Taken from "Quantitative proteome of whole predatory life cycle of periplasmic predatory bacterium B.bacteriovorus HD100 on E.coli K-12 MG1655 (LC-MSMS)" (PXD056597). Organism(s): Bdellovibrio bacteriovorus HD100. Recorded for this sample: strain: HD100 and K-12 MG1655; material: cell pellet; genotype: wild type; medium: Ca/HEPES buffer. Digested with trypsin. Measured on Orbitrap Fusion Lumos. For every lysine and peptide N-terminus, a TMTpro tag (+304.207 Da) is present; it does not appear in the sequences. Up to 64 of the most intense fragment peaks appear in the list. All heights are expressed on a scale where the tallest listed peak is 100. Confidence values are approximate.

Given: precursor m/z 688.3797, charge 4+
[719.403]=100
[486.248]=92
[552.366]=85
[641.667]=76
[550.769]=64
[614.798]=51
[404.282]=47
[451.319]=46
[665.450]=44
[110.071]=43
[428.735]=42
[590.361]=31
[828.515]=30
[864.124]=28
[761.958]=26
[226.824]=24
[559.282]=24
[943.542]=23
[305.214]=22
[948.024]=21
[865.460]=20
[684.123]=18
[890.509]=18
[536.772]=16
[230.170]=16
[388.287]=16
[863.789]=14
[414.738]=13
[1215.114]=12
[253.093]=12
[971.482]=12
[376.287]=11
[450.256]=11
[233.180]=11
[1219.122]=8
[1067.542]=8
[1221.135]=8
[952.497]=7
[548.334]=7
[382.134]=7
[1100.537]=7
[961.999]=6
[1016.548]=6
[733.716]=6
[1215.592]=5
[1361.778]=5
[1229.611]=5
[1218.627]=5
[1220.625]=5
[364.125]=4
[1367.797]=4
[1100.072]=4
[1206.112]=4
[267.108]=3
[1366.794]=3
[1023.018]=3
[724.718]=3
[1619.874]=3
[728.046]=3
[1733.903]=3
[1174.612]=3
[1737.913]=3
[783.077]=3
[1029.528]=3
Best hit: VWEHDEQFKDYLTK
Estimated confidence: 99%
Mods: only the fixed ones
Formula: C109[13C]21H195N23[15N]6O35
Monoisotopic mass: 2749.4897 Da
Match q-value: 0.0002
Observed mass: 2749.490 Da
Explained peaks:
- 719.403: b3
- 486.248: b5++
- 552.366: y2
- 641.667: b10+++
- 550.769: b6++
- 614.798: b7++
- 404.282: b1
- 451.319: y1
- 665.450: y3
- 110.071: imm H
- 428.735: b4++
- 590.361: b2
- 828.515: y4
- 761.958: y7++
- 943.542: y5
- 305.214: cleaved tag
- 948.024: y10++
- 684.123: prec-NH3++++
- 890.509: y9++
- 253.093: int(HD)
- 971.482: b5
- 376.287: a1
- 548.334: int(KD)
- 382.134: int(EHD)
- 1100.537: b6
- 961.999: b10++
- 1016.548: y11++
- 733.716: b12+++
- 364.125: int(EHD-H2O)
- 1100.072: b12++
- 267.108: int(EH)
- 783.077: y13+++